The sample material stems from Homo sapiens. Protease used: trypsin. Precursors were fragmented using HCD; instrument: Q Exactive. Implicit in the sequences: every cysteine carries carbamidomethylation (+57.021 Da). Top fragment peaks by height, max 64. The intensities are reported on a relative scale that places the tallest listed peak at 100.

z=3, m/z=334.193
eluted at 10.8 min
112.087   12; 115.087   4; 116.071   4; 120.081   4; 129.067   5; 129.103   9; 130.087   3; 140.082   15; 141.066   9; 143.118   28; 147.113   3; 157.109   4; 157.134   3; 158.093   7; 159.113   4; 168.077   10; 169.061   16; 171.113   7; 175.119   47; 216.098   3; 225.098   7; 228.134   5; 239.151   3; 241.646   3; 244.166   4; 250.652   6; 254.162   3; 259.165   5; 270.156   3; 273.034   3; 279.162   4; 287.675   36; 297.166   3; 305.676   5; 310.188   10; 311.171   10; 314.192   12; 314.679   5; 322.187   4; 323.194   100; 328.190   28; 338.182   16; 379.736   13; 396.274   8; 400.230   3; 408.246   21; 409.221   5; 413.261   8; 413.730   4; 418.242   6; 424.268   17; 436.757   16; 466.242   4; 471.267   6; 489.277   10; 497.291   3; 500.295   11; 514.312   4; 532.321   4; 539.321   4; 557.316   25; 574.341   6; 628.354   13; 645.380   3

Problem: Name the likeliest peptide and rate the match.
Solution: QGGLAGSVRR 99%

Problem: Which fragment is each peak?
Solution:
112.087  imm. R-NH3
129.067  AG internal
143.118  GL-CO internal
157.109  y1-H2O
158.093  a2
168.077  b2-H2O
169.061  b2-NH3
171.113  GL internal
175.119  y1
216.098  AGS internal
225.098  b3-H2O
228.134  GGL internal
250.652  y4-NH3^2
259.165  y4^2
279.162  y5-NH3^2
287.675  y5^2
314.192  y2-NH3
314.679  y6-NH3^2
323.194  y6^2
328.190  parent-H2O^3
338.182  b4-H2O
379.736  y7^2
400.230  GSVR internal
408.246  y8^2
409.221  b5-H2O
413.261  y3-NH3
413.730  b9^2
436.757  y9^2
466.242  b6-H2O
500.295  y4-NH3
557.316  y5-NH3
574.341  y5
628.354  y6-NH3
645.380  y6

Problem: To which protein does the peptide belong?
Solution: Caveolae-associated protein 3 (CAVIN3, Q969G5), residues 50 to 59.

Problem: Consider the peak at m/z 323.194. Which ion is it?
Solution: At m/z 323.194 the ion is y6^2, which denotes the last 6 residues (AGSVRR), charge 2+.